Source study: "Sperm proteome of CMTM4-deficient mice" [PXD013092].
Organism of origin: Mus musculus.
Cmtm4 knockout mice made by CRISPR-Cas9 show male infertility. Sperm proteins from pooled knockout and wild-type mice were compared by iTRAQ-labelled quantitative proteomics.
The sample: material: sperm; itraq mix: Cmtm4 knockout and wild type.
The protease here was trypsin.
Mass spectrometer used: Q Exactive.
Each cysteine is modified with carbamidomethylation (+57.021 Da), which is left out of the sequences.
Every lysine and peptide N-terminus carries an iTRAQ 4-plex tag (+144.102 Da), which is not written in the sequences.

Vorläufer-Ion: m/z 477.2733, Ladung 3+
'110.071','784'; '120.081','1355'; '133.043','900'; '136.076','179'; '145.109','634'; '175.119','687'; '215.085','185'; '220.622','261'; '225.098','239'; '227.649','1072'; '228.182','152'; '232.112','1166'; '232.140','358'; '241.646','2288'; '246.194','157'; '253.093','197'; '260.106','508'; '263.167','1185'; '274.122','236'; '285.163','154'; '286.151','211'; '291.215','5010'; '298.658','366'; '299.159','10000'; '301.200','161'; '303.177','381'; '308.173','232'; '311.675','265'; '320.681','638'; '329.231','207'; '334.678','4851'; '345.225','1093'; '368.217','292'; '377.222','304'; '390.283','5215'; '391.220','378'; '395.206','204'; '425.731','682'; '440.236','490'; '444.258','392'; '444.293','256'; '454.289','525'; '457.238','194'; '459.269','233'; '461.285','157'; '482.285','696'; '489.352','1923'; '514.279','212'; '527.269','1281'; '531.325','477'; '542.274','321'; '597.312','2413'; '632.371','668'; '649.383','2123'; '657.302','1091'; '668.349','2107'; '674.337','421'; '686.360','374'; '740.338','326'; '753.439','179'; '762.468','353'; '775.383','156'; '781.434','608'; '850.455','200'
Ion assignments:
  291.22 y1
  390.28 y2
  489.35 y3
  649.38 y4
  762.47 y5
  232.14 b1
  345.23 b2
  482.29 b3
  241.65 b3++
  597.31 b4
  299.16 b4++
  668.35 b5
  334.68 b5++
  781.43 b6
  391.22 b6++
  454.29 a3
  753.44 a6
  225.10 HD-CO internal
  232.11 CV-CO internal
  253.09 HD internal
  260.11 CV internal
  274.12 LC internal
  110.07 immonium H
  133.04 immonium C(cam)
  145.11 whole tag
First choice: SLHDALCVVK [0.99]
Modified residues: only the fixed ones; Elemental formula: C57[13C]6H108N16[15N]2O17S; Monoisotopic mass: 1428.8003 Da; Explained intensity: 73%; Backbone bonds with an ion: 9 of 9; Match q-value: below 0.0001; Precursor neutral mass: 1428.798 Da; Residues whose order the peaks leave open: none